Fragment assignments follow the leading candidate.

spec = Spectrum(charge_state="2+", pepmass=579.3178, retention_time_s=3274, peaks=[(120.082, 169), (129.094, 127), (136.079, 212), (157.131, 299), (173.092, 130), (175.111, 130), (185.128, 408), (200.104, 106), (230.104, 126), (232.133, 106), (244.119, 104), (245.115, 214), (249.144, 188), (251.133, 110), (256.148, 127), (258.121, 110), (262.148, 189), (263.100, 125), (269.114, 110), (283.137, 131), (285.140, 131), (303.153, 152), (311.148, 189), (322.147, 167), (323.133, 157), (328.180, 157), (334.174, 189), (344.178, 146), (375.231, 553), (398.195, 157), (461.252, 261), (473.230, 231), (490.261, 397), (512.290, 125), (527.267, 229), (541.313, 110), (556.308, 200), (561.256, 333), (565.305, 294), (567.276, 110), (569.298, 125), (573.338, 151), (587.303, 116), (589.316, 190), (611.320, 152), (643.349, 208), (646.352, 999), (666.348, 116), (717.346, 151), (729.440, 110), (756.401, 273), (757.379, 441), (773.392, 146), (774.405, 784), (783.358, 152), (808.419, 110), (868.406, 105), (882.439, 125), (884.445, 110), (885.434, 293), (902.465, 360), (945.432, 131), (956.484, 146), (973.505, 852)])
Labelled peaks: 262.148 y2 +SR | 375.231 y3 +I | 490.261 y4 +D | 646.352 y6 +GV | 774.405 y7 +Q | 902.465 y8 +Q | 973.505 y9 +A | 185.128 b2 +AL | 512.290 b5 +AQQ | 569.298 b6 +G | 473.230 y4-NH3 | 756.401 y7-H2O | 757.379 y7-NH3 | 884.445 y8-H2O | 885.434 y8-NH3 | 956.484 y9-NH3 | 157.131 a2 | 200.104 internal AQ
Ranked matches:
* ALAQQGVDISR (prob. 99%)
Mods: none; Share of listed intensity explained: 48%; Bond coverage: 8 of 10; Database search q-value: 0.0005; Measured neutral mass: 1156.621 Da

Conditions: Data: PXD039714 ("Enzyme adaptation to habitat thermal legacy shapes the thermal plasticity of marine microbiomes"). Sample conditions: organism: marine sediment microbial community; material: marine sediment proteome. Protease: trypsin. The data come from TripleTOF 5600.